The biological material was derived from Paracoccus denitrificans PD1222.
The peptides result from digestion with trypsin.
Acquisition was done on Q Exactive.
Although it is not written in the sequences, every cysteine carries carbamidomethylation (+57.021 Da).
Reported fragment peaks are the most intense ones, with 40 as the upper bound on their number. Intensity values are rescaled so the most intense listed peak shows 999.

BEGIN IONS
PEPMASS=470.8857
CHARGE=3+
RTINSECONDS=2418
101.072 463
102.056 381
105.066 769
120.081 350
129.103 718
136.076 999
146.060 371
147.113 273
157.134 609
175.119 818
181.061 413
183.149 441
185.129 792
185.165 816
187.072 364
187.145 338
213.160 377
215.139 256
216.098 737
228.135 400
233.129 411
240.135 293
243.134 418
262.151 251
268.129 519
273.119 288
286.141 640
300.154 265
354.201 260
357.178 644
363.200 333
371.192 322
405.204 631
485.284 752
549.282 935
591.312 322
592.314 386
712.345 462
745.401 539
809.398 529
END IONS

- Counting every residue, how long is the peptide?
  It has 12 residues.

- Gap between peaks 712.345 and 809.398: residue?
  Between the peaks lies a gap of 97.053, matching proline (P), for which the residue mass is 97.053.

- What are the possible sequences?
  SQGSQNPYNM[Oxidation]IR
Confidence in the match: 0.99

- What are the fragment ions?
  imm. Y 136.076
y4 549.282
y1 175.119
y4-CH4SO 485.284
b2 216.098
y6^2+ 405.204
y6-CH4SO 745.401
y6 809.398
imm. Q 101.072
y5 712.345
b3 273.119

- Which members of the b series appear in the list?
  b2 and b3.

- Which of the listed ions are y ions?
  y1, y4, y5 and y6.

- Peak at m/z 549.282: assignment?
  m/z 549.282 represents y4, namely the last 4 residues (NMIR), charge 1+.

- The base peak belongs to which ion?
  The peak at m/z 136.076 belongs to imm. Y, i.e. the immonium ion of tyrosine.